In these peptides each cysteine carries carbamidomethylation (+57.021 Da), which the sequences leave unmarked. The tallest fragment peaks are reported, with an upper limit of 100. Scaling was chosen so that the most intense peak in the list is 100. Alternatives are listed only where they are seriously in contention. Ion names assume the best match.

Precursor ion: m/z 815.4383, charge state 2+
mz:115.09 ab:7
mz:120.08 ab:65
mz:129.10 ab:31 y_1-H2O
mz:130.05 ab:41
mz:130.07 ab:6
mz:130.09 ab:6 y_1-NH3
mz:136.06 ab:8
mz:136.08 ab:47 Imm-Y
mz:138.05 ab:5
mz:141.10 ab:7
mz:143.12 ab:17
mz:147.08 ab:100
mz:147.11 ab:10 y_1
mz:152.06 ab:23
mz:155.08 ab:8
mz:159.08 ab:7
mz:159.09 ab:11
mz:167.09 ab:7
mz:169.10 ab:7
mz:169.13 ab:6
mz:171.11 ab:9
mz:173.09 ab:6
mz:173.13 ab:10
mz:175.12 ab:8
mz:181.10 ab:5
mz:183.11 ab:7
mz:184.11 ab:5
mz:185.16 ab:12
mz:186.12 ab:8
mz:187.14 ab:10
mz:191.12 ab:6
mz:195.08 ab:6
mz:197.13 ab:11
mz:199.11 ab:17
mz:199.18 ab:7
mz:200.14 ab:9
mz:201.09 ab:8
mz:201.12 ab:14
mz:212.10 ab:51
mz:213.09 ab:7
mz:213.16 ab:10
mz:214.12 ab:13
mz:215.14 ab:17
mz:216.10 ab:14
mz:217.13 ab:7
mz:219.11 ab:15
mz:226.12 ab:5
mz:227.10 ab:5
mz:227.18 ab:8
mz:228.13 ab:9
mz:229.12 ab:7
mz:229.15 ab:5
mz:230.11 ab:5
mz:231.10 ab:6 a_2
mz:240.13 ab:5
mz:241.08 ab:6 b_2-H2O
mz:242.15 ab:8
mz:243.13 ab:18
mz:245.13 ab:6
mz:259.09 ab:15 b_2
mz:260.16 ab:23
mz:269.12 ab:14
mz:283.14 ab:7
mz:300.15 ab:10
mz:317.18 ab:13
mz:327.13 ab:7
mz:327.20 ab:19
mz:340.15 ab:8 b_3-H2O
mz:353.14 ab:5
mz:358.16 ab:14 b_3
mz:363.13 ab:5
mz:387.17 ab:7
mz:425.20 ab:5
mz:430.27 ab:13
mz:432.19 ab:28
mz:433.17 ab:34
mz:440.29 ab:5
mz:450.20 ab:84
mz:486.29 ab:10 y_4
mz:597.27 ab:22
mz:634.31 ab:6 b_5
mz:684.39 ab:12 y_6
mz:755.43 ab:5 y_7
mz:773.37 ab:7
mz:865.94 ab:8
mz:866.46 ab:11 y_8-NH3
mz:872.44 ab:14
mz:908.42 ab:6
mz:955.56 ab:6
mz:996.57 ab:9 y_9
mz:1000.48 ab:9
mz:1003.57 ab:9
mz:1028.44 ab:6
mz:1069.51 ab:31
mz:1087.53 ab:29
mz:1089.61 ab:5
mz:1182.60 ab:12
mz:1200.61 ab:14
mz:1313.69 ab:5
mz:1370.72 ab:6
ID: EEVYIIQAPTPEIK (0.90)
Chemical formula: C75H120N16O24
Precursor mass error: -2.5 ppm
Explained intensity: 14%
Bond coverage: 7 of 13
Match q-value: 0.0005
From protein: Guanine nucleotide exchange factor DBS (Mcf2l, Q64096)
Protein positions: 921-934
Taxon: Mus musculus

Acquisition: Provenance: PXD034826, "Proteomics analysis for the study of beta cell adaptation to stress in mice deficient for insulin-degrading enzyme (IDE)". Sample origin: Mus musculus. Recorded for this sample: strain: NOD; material: pancreatic islets. The digest was prepared with trypsin. The mass spectrometer used for acquisition was timsTOF. Multiply charged fragments may be listed at their singly charged m/z, since the data were charge-deconvoluted.